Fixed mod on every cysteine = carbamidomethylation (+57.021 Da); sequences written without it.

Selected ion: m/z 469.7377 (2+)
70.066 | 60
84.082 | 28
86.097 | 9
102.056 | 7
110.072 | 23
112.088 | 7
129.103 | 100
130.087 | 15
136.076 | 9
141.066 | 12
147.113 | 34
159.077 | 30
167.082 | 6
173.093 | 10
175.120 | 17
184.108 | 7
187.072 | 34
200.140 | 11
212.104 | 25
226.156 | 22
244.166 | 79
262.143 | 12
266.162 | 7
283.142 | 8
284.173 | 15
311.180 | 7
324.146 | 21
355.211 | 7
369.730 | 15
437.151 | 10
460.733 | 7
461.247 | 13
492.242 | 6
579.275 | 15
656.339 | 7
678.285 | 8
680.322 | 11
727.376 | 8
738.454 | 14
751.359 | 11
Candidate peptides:
1. PNATAEAHK, 99%
Calculated monoisotopic mass: 937.4617 Da
Mass error: -1.0 ppm
Explained intensity: 48%
Backbone bonds with an ion: 5 of 8
Protein's organism: Ectocarpus siliculosus
Annotated peaks:
| m/z | ion |
|---|---|
| 147.113 | y1 |
| 284.173 | y2 |
| 355.211 | y3 |
| 656.339 | y6 |
| 727.376 | y7 |
| 212.104 | b2 |
| 283.142 | b3 |
| 129.103 | y1-18 |
| 130.087 | y1-17 |
| 266.162 | y2-18 |
| 184.108 | a2 |
| 460.733 | precursor-18^2+ |
| 70.066 | imm. P |
| 84.082 | imm. K-17 |
| 102.056 | imm. E |
| 110.072 | imm. H |
Looks chimeric with: GEATSTESR, charge 2, m/z 469.21; its peaks: y1 175.120, b2 187.072, y4 492.242, y5 579.275, y6 680.322, y7 751.359

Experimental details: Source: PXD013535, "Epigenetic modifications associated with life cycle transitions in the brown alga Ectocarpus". Organism: Ectocarpus siliculosus. Proteins were digested with trypsin. Instrument = Q Exactive HF-X; fragmentation = HCD.